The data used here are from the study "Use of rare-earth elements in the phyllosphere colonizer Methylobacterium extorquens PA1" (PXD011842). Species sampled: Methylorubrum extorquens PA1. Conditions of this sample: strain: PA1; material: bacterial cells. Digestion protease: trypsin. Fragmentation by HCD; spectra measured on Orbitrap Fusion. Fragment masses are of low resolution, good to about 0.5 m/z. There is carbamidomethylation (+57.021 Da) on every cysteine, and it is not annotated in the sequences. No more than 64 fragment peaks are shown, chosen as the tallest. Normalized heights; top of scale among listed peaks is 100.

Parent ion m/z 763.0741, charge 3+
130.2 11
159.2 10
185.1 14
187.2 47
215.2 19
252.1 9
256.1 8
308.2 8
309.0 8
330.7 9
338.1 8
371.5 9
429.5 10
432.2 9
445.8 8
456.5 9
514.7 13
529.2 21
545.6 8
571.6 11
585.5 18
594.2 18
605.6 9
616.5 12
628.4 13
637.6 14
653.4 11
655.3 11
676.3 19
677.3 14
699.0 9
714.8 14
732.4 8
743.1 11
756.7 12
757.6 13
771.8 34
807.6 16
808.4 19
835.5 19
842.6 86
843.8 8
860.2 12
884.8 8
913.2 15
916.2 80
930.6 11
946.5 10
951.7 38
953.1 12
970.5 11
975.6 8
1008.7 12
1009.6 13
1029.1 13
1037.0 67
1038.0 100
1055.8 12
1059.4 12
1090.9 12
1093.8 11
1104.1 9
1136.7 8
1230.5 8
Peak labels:
ion	m/z
imm W	159.2
a_2	187.2
b_2	215.2
y_2-H2O	256.1
y_4	432.2
y_13(3+)	514.7
y_5	545.6
y_6	676.3
y_12(2+)	714.8
y_13(2+)	771.8
y_15(2+)	842.6
y_16(2+)	916.2
y_17(2+)	951.7
y_18(2+)	1008.7
y_19(2+)	1037.0
y_20(2+)	1093.8
Candidate sequences:
1) TLGNAFAANRIPQAWMLTGVR: 99%
Modified residues: none; Elemental formula: C102H163N31O27S; Precursor error: -2.2 ppm; Cleavages seen: 11 of 20; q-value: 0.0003; Precursor neutral mass: 2286.200 Da; Order not fixed by the main ion series: R10-W15, T18-R21